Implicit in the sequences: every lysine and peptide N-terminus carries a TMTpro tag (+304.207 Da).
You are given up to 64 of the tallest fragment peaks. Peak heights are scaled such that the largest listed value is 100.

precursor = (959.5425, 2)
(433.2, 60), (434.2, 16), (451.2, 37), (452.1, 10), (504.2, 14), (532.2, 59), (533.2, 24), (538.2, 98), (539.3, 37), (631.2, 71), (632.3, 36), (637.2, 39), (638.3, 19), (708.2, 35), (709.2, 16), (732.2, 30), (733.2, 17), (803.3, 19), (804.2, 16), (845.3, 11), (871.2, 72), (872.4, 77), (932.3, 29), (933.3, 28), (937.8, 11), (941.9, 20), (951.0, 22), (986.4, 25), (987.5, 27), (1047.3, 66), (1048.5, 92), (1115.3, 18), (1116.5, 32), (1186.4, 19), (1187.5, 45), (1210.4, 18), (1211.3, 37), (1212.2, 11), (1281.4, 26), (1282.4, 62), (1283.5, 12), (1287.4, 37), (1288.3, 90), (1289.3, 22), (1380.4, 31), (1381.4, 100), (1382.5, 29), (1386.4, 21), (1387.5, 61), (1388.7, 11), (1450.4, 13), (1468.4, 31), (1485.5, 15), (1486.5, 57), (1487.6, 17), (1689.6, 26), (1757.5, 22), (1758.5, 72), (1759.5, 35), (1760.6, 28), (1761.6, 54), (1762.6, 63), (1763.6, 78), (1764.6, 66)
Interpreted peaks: y1 +K (451.2), y2 +S (538.2), y3 +V (637.2), y4 +A (708.2), y5 +Y (871.2), y6 +D (986.4), y7 +E (1115.3), y8 +A (1186.4), y9 +T (1287.4), y10 +V (1386.4), y11 +V (1485.5), b1 +Q (433.2), b2 +V (532.2), b3 +V (631.2), b4 +T (732.2), b5 +A (803.3), b6 +E (932.3), b7 +D (1047.3), b8 +Y (1210.4), b9 +A (1281.4), b10 +V (1380.4), a2 (504.2), b1 isotope (434.2), y1 isotope (452.1), b2 isotope (533.2), y2 isotope (539.3), b3 isotope (632.3), y3 isotope (638.3), y4 isotope (709.2), b4 isotope (733.2)
Assignment: QVVTAEDYAVSK
Reliability: secure, 99%
Modifications: only the fixed ones
Chemical formula: C73[13C]14H142N16[15N]4O27
Calculated mass: 1917.0704 Da
Mass error: +0.0 ppm
Cleavages seen: 11 of 11

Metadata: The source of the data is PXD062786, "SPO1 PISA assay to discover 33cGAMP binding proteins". Origin (species): Bacillus phage SPO1. The sample: material: phage-infected cell lysate; extract: soluble protein after heat treatment (PISA); multiplexed conditions: buffer control, 3′3′-cGAMP 200 µM, 3′3′-cGG 200 µM; heat gradient 48–58 °C. Proteins were digested with trypsin. Fragmentation was carried out by CID, with Orbitrap Eclipse as the instrument. Fragments were measured at unit resolution, so match them within 0.5 m/z.